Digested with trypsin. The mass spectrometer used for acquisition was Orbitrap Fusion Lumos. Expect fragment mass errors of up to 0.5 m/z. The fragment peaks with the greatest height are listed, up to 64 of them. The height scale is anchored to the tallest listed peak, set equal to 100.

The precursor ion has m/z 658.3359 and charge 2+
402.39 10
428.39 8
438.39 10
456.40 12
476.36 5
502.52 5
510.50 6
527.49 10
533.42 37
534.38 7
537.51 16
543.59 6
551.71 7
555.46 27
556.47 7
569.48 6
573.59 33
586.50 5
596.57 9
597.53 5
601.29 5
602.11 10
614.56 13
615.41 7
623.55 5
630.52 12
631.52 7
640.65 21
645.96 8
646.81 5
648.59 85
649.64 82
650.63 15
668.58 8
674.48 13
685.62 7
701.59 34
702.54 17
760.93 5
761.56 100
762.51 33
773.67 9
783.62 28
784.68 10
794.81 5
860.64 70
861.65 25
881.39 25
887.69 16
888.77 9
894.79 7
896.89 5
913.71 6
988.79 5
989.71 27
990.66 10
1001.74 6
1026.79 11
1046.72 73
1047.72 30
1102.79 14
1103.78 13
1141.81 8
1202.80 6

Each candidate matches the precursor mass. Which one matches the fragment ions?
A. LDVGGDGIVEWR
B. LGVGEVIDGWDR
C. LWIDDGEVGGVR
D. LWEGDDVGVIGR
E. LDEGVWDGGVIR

B, namely LGVGEVIDGWDR.

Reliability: high, 99%
What each peak is: a(5) (428.39), b(5)-H2O (438.39), b(5) (456.40), y(3) (476.36), a(6) (527.49), y(4) (533.42), y(4) iso1 (534.38), b(6)-H2O (537.51), b(6) (555.46), b(6) iso1 (556.47), y(10)²⁺ (573.59), y(11)²⁺ (602.11), y(5)-H2O (630.52), y(5) (648.59), b(7) (668.58), y(6) (761.56), y(6) iso1 (762.51), b(8) (783.62), b(8) iso1 (784.68), y(7) (860.64), y(7) iso1 (861.65), y(8) (989.71), y(8) iso1 (990.66), b(10) (1026.79), y(9) (1046.72), y(9) iso1 (1047.72), b(11) (1141.81), y(11) (1202.80)